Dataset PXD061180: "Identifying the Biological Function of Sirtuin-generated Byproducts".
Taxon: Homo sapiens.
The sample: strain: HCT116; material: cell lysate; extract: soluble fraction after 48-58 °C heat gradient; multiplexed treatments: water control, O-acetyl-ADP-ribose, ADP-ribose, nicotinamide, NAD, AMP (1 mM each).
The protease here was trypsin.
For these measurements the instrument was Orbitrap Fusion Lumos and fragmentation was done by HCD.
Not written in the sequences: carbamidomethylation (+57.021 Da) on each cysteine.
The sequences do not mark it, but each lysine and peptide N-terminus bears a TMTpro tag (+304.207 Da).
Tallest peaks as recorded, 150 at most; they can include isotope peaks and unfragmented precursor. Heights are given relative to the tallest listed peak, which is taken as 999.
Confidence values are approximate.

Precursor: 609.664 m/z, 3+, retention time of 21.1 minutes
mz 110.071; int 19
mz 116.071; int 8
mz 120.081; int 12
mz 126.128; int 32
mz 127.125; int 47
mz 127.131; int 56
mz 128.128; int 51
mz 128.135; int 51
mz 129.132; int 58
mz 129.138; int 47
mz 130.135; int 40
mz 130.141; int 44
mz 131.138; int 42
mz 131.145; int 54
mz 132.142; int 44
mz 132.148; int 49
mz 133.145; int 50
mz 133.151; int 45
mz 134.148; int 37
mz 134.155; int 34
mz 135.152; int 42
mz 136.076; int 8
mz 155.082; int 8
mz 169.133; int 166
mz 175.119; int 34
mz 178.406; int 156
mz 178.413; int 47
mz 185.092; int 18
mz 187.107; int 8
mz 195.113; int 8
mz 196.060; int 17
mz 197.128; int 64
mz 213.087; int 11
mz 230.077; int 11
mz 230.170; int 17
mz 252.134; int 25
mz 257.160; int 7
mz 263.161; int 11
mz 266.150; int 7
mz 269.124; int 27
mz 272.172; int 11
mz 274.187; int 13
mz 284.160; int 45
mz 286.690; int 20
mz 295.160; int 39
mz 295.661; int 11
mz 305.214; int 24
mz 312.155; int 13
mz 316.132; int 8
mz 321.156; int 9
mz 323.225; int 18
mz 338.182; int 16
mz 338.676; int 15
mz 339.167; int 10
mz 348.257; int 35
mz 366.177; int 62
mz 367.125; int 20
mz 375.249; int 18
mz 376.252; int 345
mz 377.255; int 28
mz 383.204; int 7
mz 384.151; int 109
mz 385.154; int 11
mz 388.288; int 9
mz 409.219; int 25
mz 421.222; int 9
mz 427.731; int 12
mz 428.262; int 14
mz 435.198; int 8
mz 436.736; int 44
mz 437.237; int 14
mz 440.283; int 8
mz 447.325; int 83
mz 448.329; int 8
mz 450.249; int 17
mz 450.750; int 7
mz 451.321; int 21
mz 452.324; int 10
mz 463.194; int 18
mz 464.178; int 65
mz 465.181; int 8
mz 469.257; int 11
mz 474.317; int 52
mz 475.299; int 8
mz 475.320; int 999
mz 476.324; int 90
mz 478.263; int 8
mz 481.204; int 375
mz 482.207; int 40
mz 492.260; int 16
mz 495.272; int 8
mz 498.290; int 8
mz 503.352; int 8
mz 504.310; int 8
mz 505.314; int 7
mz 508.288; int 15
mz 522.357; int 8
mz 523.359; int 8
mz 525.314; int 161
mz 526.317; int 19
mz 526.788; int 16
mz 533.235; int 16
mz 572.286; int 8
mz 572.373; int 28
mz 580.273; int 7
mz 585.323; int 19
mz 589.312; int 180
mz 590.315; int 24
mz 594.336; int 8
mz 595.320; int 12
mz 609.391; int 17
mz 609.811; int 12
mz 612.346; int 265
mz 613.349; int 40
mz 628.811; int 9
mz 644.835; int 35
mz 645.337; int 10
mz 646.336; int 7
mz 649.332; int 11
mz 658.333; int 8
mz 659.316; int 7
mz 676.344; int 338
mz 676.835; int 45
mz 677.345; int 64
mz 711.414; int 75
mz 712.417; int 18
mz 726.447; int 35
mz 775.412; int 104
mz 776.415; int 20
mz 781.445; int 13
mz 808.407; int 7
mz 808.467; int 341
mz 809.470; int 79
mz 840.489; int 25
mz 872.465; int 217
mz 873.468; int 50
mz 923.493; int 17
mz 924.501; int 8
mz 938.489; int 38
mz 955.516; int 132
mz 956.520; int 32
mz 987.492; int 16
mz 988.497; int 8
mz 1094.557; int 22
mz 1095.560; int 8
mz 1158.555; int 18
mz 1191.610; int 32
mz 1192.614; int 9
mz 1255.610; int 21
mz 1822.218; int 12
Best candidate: AVPPGNDPVSPAM(+15.99)VR
Posterior probability: 99%
Theoretical neutral mass: 1825.9681 Da
Intensity explained: 87%
Cleavages seen: 14 of 14
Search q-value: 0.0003
Protein match: Ubiquitin carboxyl-terminal hydrolase 19 (USP19, O94966)
Neutral mass: 1825.970 Da
Peak assignments: 475.320 (b2), 481.204 (internal PPGND), 376.252 (b1), 808.467 (y8-CH4SO), 676.344 (y6), 612.346 (y6-CH4SO), 872.465 (y8), 589.312 (y5), 169.133 (internal VP-CO), 525.314 (y5-CH4SO), 955.516 (b7), 384.151 (internal PGND), 775.412 (y7), 476.324 (b2 13C), 447.325 (a2), 809.470 (y8-CH4SO 13C), 711.414 (y7-CH4SO), 677.345 (y6 13C), 197.128 (internal VP), 366.177 (internal PPGN), 129.132 (tag reporter), 127.131 (tag reporter), 131.145 (tag reporter), 128.128 (tag reporter), 128.135 (tag reporter), 873.468 (y8 13C), 133.145 (tag reporter), 132.148 (tag reporter), 129.138 (tag reporter), 127.125 (tag reporter), 284.160 (internal PVS), 676.835 (y13++), 133.151 (tag reporter), 130.141 (tag reporter), 132.142 (tag reporter), 436.736 (y8++), 131.138 (tag reporter), 135.152 (tag reporter), 482.207 (internal PPGND 13C), 130.135 (tag reporter), 613.349 (y6-CH4SO 13C), 295.160 (y5++), 938.489 (b7-NH3), 134.148 (tag reporter), 726.447 (b5), 644.835 (y13-CH4SO++), 348.257 (a1), 134.155 (tag reporter), 175.119 (y1), 956.520 (b7 13C), 126.128 (tag reporter), 1191.610 (y12-CH4SO), 377.255 (b1 13C), 572.373 (b3), 269.124 (internal PGN), 252.134 (internal PPG), 840.489 (b6), 305.214 (intact tag), 590.315 (y5 13C), 1094.557 (y11-CH4SO), 1255.610 (y12), 776.415 (y7 13C), 526.317 (y5-CH4SO 13C), 712.417 (y7-CH4SO 13C), 185.092 (internal SP), 1158.555 (y11), 923.493 (y9-CH4SO), 987.492 (y9), 492.260 (y4), 338.676 (y6++), 428.262 (y4-CH4SO), 437.237 (y8++ 13C), 312.155 (internal DPV), 274.187 (y2), 427.731 (y8-H2O++), 295.661 (y5++ 13C), 385.154 (internal PGND 13C), 230.077 (internal ND), 263.161 (y5-CH4SO++), 213.087 (internal DP), 645.337 (y13-CH4SO++ 13C), 1192.614 (y12-CH4SO 13C), 421.222 (y3), 155.082 (internal PG), 572.286 (y5-NH3), 1095.560 (y11-CH4SO 13C), 658.333 (y6-H2O), 448.329 (a2 13C), 988.497 (y9 13C), 316.132 (internal PAM(+15.99)), 187.107 (internal VS), 924.501 (y9-CH4SO 13C), 195.113 (internal PP), 266.150 (internal PVS-H2O), 257.160 (y2-NH3), 659.316 (y6-NH3), 580.273 (internal PGNDPV)